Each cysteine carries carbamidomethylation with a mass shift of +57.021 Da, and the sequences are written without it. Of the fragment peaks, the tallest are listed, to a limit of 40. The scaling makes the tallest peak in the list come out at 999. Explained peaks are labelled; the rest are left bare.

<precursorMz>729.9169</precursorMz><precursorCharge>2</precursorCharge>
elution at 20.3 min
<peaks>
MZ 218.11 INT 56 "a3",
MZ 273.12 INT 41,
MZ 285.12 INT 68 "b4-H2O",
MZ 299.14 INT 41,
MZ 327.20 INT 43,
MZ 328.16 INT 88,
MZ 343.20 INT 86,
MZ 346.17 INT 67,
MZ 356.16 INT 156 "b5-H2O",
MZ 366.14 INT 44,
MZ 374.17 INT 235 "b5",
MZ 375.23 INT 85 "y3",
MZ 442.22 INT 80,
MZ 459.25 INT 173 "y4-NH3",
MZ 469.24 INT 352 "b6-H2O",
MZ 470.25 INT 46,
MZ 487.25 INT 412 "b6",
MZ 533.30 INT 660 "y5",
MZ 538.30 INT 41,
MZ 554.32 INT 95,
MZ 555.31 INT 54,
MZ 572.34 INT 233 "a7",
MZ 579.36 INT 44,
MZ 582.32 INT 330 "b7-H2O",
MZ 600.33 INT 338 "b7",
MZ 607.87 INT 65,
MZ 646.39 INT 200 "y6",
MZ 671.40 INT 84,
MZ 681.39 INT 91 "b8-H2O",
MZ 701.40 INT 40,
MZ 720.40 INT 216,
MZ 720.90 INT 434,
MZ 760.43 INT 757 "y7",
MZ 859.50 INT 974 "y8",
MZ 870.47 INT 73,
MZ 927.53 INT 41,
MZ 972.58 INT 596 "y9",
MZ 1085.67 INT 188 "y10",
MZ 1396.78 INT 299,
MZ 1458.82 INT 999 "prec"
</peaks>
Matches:
* SGTGALLVNLGTVTR [99%]
Modifications: none | Elemental formula: C62H111N19O21 | Calculated mass: 1457.8202 Da | Precursor mass error: -0.6 ppm | Share of listed intensity explained: 77% | Protein's organism: Akkermansia muciniphila | Residues whose order the peaks leave open: S1-A5, G11-T12, V13-R15

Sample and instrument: This sample is of Akkermansia muciniphila ATCC BAA-835 origin. Sample conditions: strain: ATCC BAA-835; treatment: monoculture; medium: BHI base medium; material: cell pellet; time: 24 h. Peptides were produced with trypsin as the protease. These spectra were measured on timsTOF Pro.